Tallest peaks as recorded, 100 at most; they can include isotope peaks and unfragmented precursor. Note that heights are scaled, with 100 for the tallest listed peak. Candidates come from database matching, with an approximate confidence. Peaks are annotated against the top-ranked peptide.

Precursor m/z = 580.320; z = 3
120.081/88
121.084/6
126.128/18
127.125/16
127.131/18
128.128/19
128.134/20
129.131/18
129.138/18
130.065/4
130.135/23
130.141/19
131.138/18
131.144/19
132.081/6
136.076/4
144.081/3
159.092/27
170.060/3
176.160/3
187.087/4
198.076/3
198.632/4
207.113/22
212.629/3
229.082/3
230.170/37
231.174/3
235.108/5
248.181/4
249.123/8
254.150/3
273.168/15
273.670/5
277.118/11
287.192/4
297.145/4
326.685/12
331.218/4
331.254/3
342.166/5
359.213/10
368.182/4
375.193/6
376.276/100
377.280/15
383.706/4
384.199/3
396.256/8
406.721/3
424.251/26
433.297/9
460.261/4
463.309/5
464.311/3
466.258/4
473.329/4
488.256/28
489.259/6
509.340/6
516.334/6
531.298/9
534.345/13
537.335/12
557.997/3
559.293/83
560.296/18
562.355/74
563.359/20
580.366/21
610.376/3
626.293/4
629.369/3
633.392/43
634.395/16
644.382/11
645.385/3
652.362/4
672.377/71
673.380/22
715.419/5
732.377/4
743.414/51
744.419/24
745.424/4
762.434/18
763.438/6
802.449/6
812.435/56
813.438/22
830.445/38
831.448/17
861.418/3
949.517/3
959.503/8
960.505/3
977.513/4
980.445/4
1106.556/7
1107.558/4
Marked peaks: 376.276 y1 +K(+229.16) | 562.355 y2 +W | 633.392 y3 +A | 762.434 y4 +E | 359.213 b1 +(+229.16)-E | 488.256 b2 +E | 559.293 b3 +A | 672.377 b4 +L | 743.414 b5 +A | 830.445 b6 +S | 977.513 b7 +F | 1106.556 b8 +E | 273.168 y2-NH3++ | 812.435 b6-H2O | 959.503 b7-H2O | 331.218 a1 | 460.261 a2 | 531.298 a3 | 644.382 a4 | 715.419 a5 | 802.449 a6 | 949.517 a7 | 207.113 internal SF-CO | 235.108 internal SF | 249.123 internal FE-CO | 277.118 internal FE | 120.081 imm. F | 159.092 imm. W | 230.170 tag ion | 126.128 reporter | 127.125 reporter | 127.131 reporter | 128.128 reporter | 128.134 reporter | 129.131 reporter | 129.138 reporter | 130.135 reporter | 130.141 reporter | 131.138 reporter | 131.144 reporter | 121.084 imm. F M+1 | 231.174 tag ion M+1 | 273.670 y2-NH3++ M+1 | 377.280 y1 M+1 | 489.259 b2 M+1 | 560.296 b3 M+1 | 563.359 y2 M+1 | 634.395 y3 M+1 | 645.385 a4 M+1 | 673.380 b4 M+1 | 744.419 b5 M+1 | 745.424 b5 M+2 | 763.438 y4 M+1 | 813.438 b6-H2O M+1 | 831.448 b6 M+1 | 960.505 b7-H2O M+1 | 1107.558 b8 M+1
Proposed sequence: (+229.16)-EEALASFEAWK(+229.16)
Probability correct: 0.99
Modified residues: a TMT 6/10/11-plex tag on the N-terminus and a TMT 6/10/11-plex tag on K11
Matched intensity: 84%
Residues whose order the peaks leave open: none

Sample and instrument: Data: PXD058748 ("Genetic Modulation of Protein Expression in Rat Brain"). Sample: Rattus norvegicus. Conditions of this sample: material: whole brain. The enzyme used for digestion was trypsin. Tandem mass spectra were obtained on Orbitrap Fusion by means of HCD fragmentation.